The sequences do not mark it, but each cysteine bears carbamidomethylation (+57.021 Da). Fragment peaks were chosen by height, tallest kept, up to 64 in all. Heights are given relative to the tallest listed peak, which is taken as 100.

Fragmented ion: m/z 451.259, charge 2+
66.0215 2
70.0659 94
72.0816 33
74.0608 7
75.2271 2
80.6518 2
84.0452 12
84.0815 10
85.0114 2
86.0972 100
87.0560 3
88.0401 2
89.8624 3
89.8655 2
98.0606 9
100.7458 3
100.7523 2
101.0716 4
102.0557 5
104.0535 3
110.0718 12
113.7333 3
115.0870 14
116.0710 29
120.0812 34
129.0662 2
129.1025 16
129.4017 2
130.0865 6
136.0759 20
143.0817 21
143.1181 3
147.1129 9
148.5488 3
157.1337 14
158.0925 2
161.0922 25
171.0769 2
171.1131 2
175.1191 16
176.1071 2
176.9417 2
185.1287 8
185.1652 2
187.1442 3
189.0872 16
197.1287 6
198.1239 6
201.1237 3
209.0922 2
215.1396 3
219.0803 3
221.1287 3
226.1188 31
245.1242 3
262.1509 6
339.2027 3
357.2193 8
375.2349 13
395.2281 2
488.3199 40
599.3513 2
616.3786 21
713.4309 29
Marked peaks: imm(L/I) (86.0972), imm(P) (70.0659), y4+ (488.3199), int PQ (226.1188), y6+ (713.4309), a2+ (161.0922), y5+ (616.3786), b2+ (189.0872), y1+ (175.1191), y3+ (375.2349), imm(Q-NH3) (84.0452), y6++ (357.2193), imm(T) (74.0608), int PQ-CO (198.1239), y2+ (262.1509), imm(Q) (101.0716), int PQI (339.2027), int LS (201.1237), y2-NH3+ (245.1242), y5-NH3+ (599.3513), b2-H2O+ (171.0769), y1-NH3+ (158.0925)
Sequence: STPQILSR (confidence 99%)
PTMs: none | Precursor neutral mass: 900.503 Da | Residues whose order the peaks leave open: S1-T2

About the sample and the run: The proteins were cleaved with trypsin. Measurements were performed with Q Exactive as the instrument.